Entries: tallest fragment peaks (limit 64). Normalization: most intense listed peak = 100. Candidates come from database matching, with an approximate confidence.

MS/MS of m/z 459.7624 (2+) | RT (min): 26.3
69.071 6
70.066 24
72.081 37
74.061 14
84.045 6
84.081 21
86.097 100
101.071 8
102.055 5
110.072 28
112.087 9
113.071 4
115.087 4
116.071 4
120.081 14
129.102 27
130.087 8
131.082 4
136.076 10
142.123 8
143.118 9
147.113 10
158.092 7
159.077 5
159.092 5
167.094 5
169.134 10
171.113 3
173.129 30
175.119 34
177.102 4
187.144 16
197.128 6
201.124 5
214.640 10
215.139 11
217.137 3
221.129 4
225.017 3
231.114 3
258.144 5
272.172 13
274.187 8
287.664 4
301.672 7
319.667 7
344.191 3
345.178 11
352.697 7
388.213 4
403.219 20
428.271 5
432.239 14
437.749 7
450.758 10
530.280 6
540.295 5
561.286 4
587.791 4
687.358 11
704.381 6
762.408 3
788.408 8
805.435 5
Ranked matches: {"ITFERPR": 0.99}
Monoisotopic mass: 917.5083 Da
Protein match: Amidohydrolase family protein (OGH68_08100, A0ABY6I397)
Protein's organism: Streptomyces peucetius
Precursor neutral mass: 917.510 Da
Peak annotations: 70.066 is imm P; 74.061 is imm T; 84.045 is imm E-H2O; 86.097 is imm L/I; 102.055 is imm E; 112.087 is imm R-NH3; 120.081 is imm F; 158.092 is y1-NH3; 175.119 is y1; 187.144 is a2; 197.128 is b2-H2O; 215.139 is b2; 272.172 is y2; 344.191 is b3-H2O; 352.697 is y5²⁺; 403.219 is y6²⁺; 428.271 is y3; 450.758 is parent-H2O²⁺; 540.295 is y4-NH3; 687.358 is y5-NH3; 704.381 is y5; 788.408 is y6-NH3; 805.435 is y6

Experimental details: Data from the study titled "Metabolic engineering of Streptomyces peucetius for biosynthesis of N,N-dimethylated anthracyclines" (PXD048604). Organism: Streptomyces peucetius subsp. caesius. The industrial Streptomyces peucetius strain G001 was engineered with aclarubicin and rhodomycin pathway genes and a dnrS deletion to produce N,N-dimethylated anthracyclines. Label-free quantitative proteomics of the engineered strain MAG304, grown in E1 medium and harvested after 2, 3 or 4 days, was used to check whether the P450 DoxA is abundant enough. Enzyme used for proteolysis: trypsin. Spectra were recorded on Q Exactive HF using HCD fragmentation.